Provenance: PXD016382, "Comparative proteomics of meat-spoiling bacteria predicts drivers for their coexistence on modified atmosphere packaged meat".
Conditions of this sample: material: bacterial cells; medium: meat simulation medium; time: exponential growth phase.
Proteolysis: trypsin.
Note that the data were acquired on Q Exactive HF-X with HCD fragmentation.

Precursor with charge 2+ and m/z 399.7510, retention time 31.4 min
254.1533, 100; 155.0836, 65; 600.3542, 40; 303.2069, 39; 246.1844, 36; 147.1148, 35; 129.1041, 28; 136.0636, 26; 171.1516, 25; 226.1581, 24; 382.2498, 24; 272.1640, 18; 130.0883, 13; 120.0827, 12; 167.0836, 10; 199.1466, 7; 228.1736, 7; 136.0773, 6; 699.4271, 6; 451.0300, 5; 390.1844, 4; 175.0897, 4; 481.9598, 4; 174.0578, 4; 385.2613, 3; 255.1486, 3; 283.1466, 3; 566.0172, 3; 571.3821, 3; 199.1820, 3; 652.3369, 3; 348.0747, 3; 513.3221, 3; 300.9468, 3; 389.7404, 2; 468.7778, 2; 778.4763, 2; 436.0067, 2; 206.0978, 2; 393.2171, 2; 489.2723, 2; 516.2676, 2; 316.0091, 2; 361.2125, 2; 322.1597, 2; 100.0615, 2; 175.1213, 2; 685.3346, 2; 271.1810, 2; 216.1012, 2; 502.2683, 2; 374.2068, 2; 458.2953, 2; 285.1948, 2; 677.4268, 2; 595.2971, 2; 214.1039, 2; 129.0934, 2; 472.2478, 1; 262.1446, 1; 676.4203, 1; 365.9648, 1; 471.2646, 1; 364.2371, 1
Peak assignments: 175.12 y1 | 385.26 y3 | 513.32 y4 | 600.35 y5 | 699.43 y6 | 199.15 b2 | 255.15 y2-17 | 171.15 a2
Putative peptide: VVSQLPR
Certainty: probable
Formula: C35H63N11O10
Error: +14.4 ppm
Bond coverage: 5 of 6
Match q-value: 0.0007
Protein: 2-succinylbenzoate--CoA ligase (menE, A0AAW9JVI8)
Observed mass: 797.487 Da